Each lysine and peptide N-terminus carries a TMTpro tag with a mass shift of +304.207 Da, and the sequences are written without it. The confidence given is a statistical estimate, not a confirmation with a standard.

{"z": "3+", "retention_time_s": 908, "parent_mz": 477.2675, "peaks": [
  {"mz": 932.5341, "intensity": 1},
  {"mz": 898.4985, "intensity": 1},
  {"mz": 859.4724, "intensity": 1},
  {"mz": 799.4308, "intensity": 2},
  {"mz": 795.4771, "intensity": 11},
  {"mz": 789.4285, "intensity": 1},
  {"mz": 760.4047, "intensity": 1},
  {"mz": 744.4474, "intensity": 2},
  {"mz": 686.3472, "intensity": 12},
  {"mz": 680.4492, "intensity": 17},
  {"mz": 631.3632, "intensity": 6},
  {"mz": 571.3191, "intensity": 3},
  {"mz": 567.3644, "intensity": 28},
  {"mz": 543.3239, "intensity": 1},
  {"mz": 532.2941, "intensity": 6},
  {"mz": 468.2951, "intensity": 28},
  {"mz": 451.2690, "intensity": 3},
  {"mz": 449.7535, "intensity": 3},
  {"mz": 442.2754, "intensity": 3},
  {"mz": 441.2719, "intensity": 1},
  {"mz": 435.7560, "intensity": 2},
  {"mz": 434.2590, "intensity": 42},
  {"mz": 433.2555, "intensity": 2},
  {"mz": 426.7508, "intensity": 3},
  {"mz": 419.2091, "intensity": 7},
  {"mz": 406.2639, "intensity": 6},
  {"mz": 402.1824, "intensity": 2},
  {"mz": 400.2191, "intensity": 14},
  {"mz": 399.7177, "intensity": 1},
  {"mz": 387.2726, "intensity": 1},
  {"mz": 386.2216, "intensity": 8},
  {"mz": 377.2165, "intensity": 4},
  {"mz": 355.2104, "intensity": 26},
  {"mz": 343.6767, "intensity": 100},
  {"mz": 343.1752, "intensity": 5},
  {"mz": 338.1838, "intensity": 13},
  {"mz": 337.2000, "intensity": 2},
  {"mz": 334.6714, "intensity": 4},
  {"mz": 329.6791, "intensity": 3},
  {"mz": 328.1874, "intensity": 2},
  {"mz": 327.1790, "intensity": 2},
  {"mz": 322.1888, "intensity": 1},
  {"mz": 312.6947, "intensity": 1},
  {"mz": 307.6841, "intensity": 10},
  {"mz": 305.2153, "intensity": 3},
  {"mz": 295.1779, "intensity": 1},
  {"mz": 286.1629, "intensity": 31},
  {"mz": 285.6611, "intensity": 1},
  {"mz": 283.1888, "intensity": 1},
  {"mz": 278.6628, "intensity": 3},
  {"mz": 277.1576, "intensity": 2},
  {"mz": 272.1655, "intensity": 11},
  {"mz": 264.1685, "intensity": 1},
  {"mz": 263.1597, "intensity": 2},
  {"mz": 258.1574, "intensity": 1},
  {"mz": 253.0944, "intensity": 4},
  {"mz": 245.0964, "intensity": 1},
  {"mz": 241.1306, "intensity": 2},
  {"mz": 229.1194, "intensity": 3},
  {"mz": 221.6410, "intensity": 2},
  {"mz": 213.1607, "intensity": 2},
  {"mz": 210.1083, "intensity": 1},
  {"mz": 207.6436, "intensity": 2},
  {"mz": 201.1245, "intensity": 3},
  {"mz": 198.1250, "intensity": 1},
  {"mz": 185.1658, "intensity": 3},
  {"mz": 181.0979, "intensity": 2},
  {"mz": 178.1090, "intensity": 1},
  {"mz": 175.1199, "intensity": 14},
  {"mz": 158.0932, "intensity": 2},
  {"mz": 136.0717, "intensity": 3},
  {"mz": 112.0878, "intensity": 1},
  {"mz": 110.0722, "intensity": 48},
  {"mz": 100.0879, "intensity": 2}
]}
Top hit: EHDLVLPM[Oxidation]R (near certain, 99%)
Mods: oxidation on M8
Chemical formula: C56[13C]7H105N15[15N]2O18S
Theoretical neutral mass: 1428.7720 Da
Protein match: Fatty acid synthase (Fasn, P19096)
Residues: 2163-2171
Species: Mus musculus
Observed mass: 1428.781 Da
Stretches of unproven order: P7-M8
Assigned peaks:
- immonium H, 110.0722
- immonium R-17, 112.0878
- y1-17, 158.0932
- y1, 175.1199
- y3-64^2+, 178.1090
- int LV-28, 185.1658
- int DL-28, 201.1245
- y3^2+, 210.1083
- int LV, 213.1607
- int DL, 229.1194
- int PM[Oxidation], 245.0964
- int HD, 253.0944
- y2-64, 258.1574
- b2-18^2+, 277.1576
- b2^2+, 286.1629
- whole tag, 305.2153
- int DLV, 328.1874
- b3-18^2+, 334.6714
- b3^2+, 343.6767
- y3-64, 355.2104
- b4^2+, 400.2191
- y3-17, 402.1824
- a1, 406.2639
- y3, 419.2091
- b1, 434.2590
- int DLVL, 441.2719
- b5^2+, 449.7535
- y4-64, 468.2951
- y4, 532.2941
- a2, 543.3239
- y5-64, 567.3644
- b2, 571.3191
- y5, 631.3632
- y6-64, 680.4492
- b3, 686.3472
- y6, 744.4474
- y7-64, 795.4771
- b4, 799.4308
- y7, 859.4724
- b5, 898.4985
- y8-64, 932.5341

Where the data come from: The specimen is from Mus musculus. The study examines how protein solubility (the insoluble proteome) changes in mouse white adipose tissue with aging. Soluble and insoluble tissue fractions were labeled with 18-plex TMT, pooled into one mix, and analyzed as a series of basic pH reverse phase fractions. Tissue fractions run on short SDS gels, in-gel trypsin digestion, 18-plex TMT labeling, pooling, basic pH reverse phase fractionation; nano C18 90 min gradient, Q Exactive HF data-dependent HCD MS/MS. Recorded for this sample: run type: fraction series; material: white adipose tissue; fraction: basic pH reverse phase fraction 19. Digested with trypsin. Which instrument and fragmentation? Q Exactive HF and HCD.